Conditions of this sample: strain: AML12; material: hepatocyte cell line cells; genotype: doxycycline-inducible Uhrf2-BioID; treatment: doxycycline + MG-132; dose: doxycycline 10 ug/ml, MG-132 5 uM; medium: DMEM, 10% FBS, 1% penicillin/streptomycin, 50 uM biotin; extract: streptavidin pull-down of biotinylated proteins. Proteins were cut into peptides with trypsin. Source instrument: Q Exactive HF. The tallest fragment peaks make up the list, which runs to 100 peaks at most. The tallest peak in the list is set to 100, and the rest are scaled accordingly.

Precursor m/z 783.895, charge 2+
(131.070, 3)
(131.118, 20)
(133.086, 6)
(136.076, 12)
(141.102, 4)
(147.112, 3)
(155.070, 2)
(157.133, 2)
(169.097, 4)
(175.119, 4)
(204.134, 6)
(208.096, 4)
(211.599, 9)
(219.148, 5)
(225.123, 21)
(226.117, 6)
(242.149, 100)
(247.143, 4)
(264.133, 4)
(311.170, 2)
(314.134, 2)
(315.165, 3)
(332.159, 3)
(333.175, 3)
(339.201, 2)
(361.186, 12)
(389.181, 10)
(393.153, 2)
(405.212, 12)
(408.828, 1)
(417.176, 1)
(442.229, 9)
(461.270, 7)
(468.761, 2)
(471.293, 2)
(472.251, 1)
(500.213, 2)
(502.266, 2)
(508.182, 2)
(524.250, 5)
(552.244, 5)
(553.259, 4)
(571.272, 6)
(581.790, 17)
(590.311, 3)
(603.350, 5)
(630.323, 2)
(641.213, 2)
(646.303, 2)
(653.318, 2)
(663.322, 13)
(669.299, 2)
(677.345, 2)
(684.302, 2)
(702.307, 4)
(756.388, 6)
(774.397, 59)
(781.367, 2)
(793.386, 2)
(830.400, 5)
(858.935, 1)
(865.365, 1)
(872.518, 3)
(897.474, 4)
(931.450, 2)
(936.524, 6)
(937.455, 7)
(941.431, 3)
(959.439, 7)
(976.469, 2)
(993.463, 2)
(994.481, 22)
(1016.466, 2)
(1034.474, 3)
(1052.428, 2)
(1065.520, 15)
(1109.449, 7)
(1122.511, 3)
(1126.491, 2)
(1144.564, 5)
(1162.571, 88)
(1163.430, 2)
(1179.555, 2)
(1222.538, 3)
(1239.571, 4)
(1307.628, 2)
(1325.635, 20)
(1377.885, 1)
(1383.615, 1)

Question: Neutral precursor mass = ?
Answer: Neutral mass = 2 × (m/z − 1.00728) = 1565.775 Da.

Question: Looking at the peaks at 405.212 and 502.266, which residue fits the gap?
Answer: The separation is 97.054, consistent with proline (P) at residue mass 97.053.

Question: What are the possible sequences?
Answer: LQYPAGYPSEKEGK
Estimated probability: 99%

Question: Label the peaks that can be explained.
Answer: 147.11 y1, 204.13 y2, 333.18 y3, 461.27 y4, 590.31 y5, 677.35 y6, 774.40 y7, 937.46 y8, 994.48 y9, 1065.52 y10, 1162.57 y11, 581.79 y11(2+), 1325.64 y12, 663.32 y12(2+), 242.15 b2, 405.21 b3, 502.27 b4, 630.32 b6, 793.39 b7, 315.17 y3-H2O, 756.39 y7-H2O, 976.47 y9-H2O, 1144.56 y11-H2O, 1307.63 y12-H2O, 225.12 b2-NH3, 141.10 internal PA-CO, 169.10 internal PA, 226.12 internal PAG, 314.13 internal PSE, 332.16 internal YPA, 389.18 internal QYP, 442.23 internal PSEK, 571.27 internal PSEKE, 136.08 Y immonium